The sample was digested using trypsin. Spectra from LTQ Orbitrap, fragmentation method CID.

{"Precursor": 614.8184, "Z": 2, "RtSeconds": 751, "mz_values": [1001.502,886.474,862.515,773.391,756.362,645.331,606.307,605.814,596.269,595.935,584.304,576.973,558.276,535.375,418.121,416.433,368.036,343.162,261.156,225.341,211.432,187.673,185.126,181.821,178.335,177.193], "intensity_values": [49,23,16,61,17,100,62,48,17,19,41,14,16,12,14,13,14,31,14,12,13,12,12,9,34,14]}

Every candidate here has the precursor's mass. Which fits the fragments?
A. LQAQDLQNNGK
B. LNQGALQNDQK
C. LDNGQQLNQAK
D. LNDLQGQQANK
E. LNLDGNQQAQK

D (LNDLQGQQANK).

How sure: secure, 99%
Fragment annotation: y2 (261.156), b3 (343.162), y10 2+ (558.276), b5 (584.304), precursor-H2O 2+ (605.814), precursor-NH3 2+ (606.307), y6 (645.331), y7-NH3 (756.362), y7 (773.391), y8 (886.474), y9 (1001.502)